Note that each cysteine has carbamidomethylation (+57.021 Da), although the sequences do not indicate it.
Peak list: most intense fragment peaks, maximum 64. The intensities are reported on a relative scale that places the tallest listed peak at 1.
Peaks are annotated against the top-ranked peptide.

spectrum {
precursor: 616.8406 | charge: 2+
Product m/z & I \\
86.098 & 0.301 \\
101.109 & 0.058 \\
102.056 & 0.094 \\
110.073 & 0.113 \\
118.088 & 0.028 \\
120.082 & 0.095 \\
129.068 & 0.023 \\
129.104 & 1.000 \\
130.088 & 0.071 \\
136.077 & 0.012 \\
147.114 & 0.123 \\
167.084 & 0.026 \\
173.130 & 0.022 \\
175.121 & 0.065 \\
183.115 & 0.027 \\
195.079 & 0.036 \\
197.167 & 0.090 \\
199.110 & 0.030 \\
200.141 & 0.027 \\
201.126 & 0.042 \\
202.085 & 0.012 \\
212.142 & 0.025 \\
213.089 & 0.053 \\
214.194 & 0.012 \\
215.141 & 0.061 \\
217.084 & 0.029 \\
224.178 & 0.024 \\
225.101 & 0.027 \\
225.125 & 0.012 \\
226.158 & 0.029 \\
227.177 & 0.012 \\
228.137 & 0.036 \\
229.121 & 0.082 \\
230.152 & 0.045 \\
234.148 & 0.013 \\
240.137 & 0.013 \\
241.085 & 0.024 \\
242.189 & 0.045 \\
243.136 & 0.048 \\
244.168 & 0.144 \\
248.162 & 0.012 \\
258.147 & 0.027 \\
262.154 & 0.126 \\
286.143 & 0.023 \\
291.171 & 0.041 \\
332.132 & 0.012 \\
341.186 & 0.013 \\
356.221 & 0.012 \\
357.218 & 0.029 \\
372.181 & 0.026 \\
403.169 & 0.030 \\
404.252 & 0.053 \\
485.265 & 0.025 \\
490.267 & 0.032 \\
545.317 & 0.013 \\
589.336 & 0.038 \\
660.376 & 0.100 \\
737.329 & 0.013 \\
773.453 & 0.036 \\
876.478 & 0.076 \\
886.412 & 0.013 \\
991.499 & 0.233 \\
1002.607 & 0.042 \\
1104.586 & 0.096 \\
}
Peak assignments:
y1	147.114
y2	234.148
y3	291.171
y8	876.478
y9	991.499
y10	1104.586
b2	242.189
b3	357.218
y1-H2O	129.104
y1-NH3	130.088
b2-H2O	224.178
a1	101.109
a2	214.194
Imm-L/I	86.098
Candidate: KLN(+0.98)ININMGSK - near certain, 98%
Precursor error: +5.8 ppm; Measured neutral mass: 1231.667 Da; Order taken from the database: I4-M8

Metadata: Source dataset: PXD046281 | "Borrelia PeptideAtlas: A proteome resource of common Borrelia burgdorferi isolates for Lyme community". Derived from Borreliella burgdorferi. Experimental condition: strain: B31; time: stationary phase; method: Q Exactive.